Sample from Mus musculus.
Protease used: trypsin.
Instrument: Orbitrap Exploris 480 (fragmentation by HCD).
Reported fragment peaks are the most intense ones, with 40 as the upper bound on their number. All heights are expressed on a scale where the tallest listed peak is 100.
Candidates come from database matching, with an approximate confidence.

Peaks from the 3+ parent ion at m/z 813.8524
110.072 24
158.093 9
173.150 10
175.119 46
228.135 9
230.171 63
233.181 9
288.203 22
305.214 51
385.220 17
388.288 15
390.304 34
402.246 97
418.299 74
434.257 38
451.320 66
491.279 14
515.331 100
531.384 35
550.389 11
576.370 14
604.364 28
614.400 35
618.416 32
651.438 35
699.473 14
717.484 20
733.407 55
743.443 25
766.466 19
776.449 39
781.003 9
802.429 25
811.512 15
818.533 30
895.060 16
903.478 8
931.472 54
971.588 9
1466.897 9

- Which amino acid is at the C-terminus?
  Lysine, written K.

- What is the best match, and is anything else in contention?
  [TMTpro]-IISVTPVK[TMTpro]NIDTVK[TMTpro]
Confidence: 0.99
Runners-up: nothing close

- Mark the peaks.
  305.21 [intact tag], 390.30 [a1], 418.30 [b1], 451.32 [y1], 531.38 [b2], 550.39 [y2], 618.42 [b3], 651.44 [y3], 699.47 [b4-H2O], 717.48 [b4], 766.47 [y4], 781.00 [b9++], 811.51 [y9++], 818.53 [b5], 895.06 [b11++], 971.59 [internal PVK[TMTpro]NID]

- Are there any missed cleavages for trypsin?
  1, after K8.

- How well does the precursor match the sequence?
  The expected m/z is 813.8504, making the error +2.5 ppm.

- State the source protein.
  Sister chromatid cohesion protein PDS5 homolog A (Pds5a, Q6A026), residues 1203 to 1216.

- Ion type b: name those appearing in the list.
  b1, b2, b3, b4, b5, b9 and b11.